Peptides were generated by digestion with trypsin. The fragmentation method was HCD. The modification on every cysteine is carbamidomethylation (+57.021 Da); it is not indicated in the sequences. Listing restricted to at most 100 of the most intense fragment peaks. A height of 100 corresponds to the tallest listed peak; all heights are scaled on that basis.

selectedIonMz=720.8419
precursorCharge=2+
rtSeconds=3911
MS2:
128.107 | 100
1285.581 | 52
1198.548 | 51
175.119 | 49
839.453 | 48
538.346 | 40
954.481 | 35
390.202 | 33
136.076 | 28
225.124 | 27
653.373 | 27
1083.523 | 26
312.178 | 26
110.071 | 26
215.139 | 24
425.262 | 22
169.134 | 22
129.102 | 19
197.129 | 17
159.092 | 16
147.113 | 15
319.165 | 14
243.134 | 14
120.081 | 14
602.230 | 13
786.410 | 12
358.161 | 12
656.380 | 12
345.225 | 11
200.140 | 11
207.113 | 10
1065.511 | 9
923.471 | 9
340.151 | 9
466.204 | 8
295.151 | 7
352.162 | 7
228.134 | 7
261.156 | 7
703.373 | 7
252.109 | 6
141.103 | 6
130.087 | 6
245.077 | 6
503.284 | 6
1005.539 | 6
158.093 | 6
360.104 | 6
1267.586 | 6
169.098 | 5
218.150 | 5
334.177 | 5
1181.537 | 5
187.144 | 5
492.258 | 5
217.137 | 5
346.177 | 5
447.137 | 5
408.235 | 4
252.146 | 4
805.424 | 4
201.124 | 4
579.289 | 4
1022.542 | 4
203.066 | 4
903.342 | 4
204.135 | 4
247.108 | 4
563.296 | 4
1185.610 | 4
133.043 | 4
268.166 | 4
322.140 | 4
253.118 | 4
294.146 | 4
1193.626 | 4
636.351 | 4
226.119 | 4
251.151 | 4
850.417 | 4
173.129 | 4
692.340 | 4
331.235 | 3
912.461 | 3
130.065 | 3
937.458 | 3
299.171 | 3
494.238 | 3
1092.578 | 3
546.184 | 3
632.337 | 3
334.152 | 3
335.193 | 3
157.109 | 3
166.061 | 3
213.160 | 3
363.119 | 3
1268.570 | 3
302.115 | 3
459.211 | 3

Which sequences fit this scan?
(ac)-ISDEDWDIIHR (almost certain)

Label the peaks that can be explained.
110.071 = Imm-H; 128.107 = a1; 157.109 = y1-H2O; 158.093 = y1-NH3; 159.092 = Imm-W; 175.119 = y1; 203.066 = internal SD; 215.139 = a2; 225.124 = b2-H2O; 243.134 = b2; 245.077 = internal DE; 251.151 = internal IH; 295.151 = y2-NH3; 302.115 = internal DW; 312.178 = y2; 340.151 = b3-H2O; 358.161 = b3; 360.104 = internal DED; 408.235 = y3-NH3; 425.262 = y3; 447.137 = internal SDED; 538.346 = y4; 546.184 = internal DEDW; 602.230 = b5; 636.351 = y5-NH3; 653.373 = y5; 839.453 = y6; 903.342 = b7; 937.458 = y7-NH3; 954.481 = y7; 1065.511 = y8-H2O; 1083.523 = y8; 1198.548 = y9; 1285.581 = y10

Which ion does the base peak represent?
The signal at m/z 128.107 corresponds to a1, namely the first residue (I), charge 1+, minus CO.

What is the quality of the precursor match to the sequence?
The m/z should be 720.8413 in theory, so the error is +0.8 ppm.

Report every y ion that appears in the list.
y1, y2, y3, y4, y5, y6, y7, y8, y9 and y10.